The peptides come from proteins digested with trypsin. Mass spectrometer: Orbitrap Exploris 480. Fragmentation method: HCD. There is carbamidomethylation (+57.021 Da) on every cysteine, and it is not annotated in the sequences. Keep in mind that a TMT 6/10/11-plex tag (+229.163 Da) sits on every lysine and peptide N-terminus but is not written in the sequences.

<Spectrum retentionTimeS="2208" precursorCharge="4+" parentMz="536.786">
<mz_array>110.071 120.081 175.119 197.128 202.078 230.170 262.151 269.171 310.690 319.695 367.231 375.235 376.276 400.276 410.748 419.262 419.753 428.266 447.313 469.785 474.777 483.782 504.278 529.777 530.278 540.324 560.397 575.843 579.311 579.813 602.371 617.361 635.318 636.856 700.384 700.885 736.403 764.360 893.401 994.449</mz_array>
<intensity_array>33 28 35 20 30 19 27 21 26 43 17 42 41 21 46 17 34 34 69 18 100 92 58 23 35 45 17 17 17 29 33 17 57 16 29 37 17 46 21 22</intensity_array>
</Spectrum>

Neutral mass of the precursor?
2143.115 Da = 4 × (m/z − 1.00728).

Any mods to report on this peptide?
No, nothing to report.

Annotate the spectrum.
| m/z | ion |
|---|---|
| 175.119 | y1 |
| 262.151 | y2 |
| 375.235 | y3 |
| 504.278 | y4 |
| 635.318 | y5 |
| 764.360 | y6 |
| 893.401 | y7 |
| 994.449 | y8 |
| 400.276 | b2 |
| 269.171 | b3++ |
| 319.695 | b4++ |
| 419.753 | b6++ |
| 483.782 | b7++ |
| 540.324 | b8++ |
| 575.843 | b9++ |
| 310.690 | b4-H2O++ |
| 367.231 | b5-H2O++ |
| 410.748 | b6-H2O++ |
| 474.777 | b7-H2O++ |
| 617.361 | b10-H2O++ |
| 110.071 | imm. H |
| 230.170 | cleaved tag |

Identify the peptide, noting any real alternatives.
GIHTLSQLATEEMELSR
Chance of being right: 99%

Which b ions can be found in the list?
b2, b3, b4, b6, b7, b8 and b9.

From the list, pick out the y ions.
y1, y2, y3, y4, y5, y6, y7 and y8.